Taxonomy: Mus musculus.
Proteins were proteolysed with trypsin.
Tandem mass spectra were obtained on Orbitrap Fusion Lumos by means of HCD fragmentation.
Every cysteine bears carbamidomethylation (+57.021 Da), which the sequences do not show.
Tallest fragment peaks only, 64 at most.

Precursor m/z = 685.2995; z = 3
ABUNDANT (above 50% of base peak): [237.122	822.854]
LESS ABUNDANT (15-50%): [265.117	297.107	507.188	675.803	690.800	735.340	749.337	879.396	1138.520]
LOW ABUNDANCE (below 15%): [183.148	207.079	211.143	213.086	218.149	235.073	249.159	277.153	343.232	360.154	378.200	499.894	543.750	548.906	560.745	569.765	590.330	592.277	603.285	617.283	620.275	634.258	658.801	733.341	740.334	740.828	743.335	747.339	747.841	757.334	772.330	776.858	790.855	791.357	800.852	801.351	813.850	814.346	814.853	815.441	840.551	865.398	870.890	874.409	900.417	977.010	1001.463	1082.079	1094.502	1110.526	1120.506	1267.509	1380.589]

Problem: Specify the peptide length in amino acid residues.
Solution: It has 17 residues.

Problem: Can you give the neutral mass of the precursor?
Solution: The neutral mass is 2052.877 Da, from (m/z − 1.00728) × 3.

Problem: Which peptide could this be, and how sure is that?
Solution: TYLNGDHVTHPDFM(+15.99)LYD
Probability correct: 99%
Lower-ranked matches: n/a

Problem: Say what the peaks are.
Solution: y2 at 297.11, b2 at 265.12, b3 at 378.20, b7 at 801.35, b8 at 900.42, b9 at 1001.46, b10 at 1138.52, b10^2 at 569.77, b12^2 at 675.80, b13^2 at 749.34, b14^2 at 822.85, b15^2 at 879.40, b10-H2O at 1120.51, b13-H2O^2 at 740.33, b13-NH3^2 at 740.83, b14-H2O^2 at 813.85, b14-NH3^2 at 814.35, b15-NH3^2 at 870.89, a2 at 237.12, a10 at 1110.53, int PD at 213.09, int YL-CO at 249.16, int YL at 277.15, int PDF at 360.15, int PDFM(+15.99) at 507.19, int PDFM(+15.99)L at 620.28, b14-NH3^2 isotope at 814.85

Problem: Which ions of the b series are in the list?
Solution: b2, b3, b7, b8, b9, b10, b12, b13, b14 and b15.

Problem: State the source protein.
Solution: Glutathione S-transferase class-mu 26 kDa isozyme (P08515, Schistosoma japonicum), residues 141 to 157.

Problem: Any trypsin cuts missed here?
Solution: Missed cleavages: none.